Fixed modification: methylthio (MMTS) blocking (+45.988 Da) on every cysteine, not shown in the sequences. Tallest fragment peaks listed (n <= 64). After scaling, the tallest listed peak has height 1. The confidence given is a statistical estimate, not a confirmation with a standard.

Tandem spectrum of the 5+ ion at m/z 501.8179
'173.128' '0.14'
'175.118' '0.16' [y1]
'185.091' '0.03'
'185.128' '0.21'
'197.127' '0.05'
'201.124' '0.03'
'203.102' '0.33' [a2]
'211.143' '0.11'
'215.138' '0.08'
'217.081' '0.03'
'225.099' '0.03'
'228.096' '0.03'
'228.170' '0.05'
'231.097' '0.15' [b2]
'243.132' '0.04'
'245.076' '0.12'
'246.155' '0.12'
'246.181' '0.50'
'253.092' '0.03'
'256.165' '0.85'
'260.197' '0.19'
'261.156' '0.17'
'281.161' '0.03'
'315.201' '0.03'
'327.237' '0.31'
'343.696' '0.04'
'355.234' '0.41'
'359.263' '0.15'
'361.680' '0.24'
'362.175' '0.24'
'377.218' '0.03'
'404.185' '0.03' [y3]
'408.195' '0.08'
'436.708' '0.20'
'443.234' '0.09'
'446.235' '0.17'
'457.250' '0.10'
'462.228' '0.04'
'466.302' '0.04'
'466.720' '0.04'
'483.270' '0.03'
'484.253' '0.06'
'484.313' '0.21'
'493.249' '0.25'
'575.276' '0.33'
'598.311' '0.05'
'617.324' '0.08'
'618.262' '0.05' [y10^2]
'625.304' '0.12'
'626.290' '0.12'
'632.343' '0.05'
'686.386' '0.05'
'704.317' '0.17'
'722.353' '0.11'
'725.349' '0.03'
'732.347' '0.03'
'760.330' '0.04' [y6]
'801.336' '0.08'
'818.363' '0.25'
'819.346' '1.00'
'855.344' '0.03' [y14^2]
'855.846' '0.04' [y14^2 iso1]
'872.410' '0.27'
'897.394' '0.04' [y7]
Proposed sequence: TEITVDHTEEDSHNHQNNNDR
How sure: probable, 90%
Not ruled out: none close
Explained intensity: 9%
Bonds covered: 7 of 20
Neutral mass: 2504.053 Da

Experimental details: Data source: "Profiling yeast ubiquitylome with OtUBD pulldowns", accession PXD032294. The sample analysed here came from Saccharomyces cerevisiae. Experimental condition: material: whole cell lysate, affinity pulldown eluate; medium: YPD; time: mid-exponential phase. The peptides come from proteins digested with trypsin. Recorded on Q Exactive.